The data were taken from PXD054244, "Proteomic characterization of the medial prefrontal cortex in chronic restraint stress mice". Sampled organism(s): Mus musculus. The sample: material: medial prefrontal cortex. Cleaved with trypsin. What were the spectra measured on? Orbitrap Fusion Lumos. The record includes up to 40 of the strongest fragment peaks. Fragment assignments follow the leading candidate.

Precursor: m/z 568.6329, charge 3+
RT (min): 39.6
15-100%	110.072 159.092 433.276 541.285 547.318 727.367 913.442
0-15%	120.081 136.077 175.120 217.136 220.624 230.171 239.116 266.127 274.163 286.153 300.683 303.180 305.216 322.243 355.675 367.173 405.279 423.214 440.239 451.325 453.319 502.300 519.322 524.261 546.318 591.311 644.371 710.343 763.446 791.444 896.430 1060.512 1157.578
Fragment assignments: 547.318 [b2]; 159.092 [W immonium]; 433.276 [b1]; 727.367 [y5]; 913.442 [y6]; 541.285 [y4]; 110.072 [H immonium]; 120.081 [F immonium]; 519.322 [a2]; 175.120 [y1]; 440.239 [y3]; 763.446 [a4]; 791.444 [b4]; 305.216 [whole tag]; 303.180 [y2]; 423.214 [y3-NH3]; 239.116 [int. TH]; 1060.512 [y7]; 644.371 [b3]; 405.279 [a1]; 286.153 [y2-NH3]; 710.343 [y5-NH3]; 266.127 [int. HQ]; 220.624 [y3^2]; 1157.578 [y8]; 524.261 [y4-NH3]; 367.173 [int. THQ]; 896.430 [y6-NH3]; 355.675 [y5-NH3^2]
Ranking:
#1 [TMTpro]-QNPFWWTHQR | near certain, 99%
Mods: a TMTpro tag on the N-terminus; Elemental formula: C74[13C]7H111N21[15N]2O18; Theoretical neutral mass: 1702.8653 Da; Error: +6.8 ppm; Cleavages seen: 9 of 9; Protein: Pre-mRNA-processing-splicing factor 8 (Prpf8, Q99PV0); Location: 1450-1459; Taxon: Mus musculus; Observed mass: 1702.877 Da